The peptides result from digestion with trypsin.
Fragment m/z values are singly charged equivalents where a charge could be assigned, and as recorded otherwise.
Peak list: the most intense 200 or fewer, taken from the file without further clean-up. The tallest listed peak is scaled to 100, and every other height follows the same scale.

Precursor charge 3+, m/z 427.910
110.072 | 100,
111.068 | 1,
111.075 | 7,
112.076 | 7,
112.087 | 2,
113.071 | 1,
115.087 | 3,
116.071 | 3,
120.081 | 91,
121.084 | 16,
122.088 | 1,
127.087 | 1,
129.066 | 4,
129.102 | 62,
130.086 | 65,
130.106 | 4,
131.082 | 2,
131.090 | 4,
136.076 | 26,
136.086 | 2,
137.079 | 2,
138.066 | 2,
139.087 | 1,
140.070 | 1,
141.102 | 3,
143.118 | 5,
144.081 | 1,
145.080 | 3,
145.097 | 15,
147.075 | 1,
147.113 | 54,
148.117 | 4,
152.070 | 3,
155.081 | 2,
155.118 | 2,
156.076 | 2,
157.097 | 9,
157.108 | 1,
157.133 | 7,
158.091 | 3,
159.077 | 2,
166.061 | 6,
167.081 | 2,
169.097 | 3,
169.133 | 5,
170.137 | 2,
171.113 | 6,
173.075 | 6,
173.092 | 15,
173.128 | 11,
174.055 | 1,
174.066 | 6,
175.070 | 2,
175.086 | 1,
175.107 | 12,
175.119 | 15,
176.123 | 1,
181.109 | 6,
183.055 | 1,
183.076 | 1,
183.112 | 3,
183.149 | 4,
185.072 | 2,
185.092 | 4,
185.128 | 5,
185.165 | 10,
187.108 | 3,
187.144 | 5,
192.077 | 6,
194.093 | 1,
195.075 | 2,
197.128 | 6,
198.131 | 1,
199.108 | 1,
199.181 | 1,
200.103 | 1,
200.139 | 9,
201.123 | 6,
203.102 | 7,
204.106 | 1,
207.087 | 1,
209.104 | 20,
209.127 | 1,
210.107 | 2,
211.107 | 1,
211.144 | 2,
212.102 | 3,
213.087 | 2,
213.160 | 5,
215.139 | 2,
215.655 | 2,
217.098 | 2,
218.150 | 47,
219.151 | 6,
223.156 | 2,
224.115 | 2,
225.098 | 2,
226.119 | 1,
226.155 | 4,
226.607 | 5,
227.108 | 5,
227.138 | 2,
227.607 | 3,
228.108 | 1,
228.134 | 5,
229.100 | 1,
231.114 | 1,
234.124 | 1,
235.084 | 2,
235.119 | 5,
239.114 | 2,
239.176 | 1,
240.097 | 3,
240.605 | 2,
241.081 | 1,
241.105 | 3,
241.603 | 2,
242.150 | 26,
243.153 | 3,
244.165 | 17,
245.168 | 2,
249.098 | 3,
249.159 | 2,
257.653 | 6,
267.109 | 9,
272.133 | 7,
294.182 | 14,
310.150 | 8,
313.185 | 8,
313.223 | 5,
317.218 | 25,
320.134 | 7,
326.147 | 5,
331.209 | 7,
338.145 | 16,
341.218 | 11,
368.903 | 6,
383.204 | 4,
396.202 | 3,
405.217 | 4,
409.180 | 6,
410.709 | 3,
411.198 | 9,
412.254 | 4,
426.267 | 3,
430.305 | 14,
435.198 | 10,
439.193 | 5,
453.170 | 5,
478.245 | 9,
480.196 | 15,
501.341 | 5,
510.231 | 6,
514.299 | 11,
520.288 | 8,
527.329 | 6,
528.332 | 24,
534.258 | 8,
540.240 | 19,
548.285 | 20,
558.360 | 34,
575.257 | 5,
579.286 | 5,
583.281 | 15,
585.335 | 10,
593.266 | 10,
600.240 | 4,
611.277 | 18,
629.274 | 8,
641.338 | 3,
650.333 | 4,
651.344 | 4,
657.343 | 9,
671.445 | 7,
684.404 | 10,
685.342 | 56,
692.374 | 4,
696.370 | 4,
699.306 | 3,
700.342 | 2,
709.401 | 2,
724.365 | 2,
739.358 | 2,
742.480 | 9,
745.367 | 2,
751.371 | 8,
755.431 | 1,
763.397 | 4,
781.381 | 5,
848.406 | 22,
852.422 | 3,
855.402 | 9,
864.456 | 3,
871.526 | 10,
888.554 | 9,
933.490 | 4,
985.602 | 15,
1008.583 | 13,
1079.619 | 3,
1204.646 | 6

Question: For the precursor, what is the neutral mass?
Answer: The value is 1280.708 Da, the product of (m/z − 1.00728) and 3.

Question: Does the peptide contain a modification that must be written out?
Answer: No, there is none to report.

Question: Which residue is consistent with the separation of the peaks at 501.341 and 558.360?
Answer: Taking the difference yields 57.019, in agreement with glycine (G), residue mass 57.021.

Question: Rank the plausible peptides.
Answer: TTAHEALGALVAK
Chance of being right: 0.99

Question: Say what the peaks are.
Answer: 110.072: Imm-H, 111.075: Imm-H 13C, 129.102: y1-H2O, 130.086: y1-NH3, 130.106: y1-H2O 13C, 131.090: y1-NH3 13C, 147.113: y1, 148.117: y1 13C, 175.107: a2, 185.092: b2-H2O, 200.139: y2-H2O, 201.123: y2-NH3, 203.102: b2, 204.106: b2 13C, 215.655: y4(2+), 218.150: y2, 219.151: y2 13C, 242.150: internal ALG, 243.153: internal ALG 13C, 310.150: internal TAH, 313.185: internal ALGA, 317.218: y3, 320.134: internal AHE-H2O, 338.145: internal AHE, 341.218: internal GALV, 383.204: a4, 409.180: internal AHEA, 411.198: b4, 430.305: y4, 439.193: internal TAHE, 501.341: y5, 540.240: b5, 558.360: y6, 583.281: a6, 593.266: b6-H2O, 611.277: b6, 671.445: y7, 696.370: a7, 724.365: b7, 742.480: y8, 781.381: b8, 852.422: b9, 871.526: y9, 1008.583: y10, 1079.619: y11

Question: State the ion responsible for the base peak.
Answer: Ion Imm-H is the peak at m/z 110.072: the immonium ion of histidine.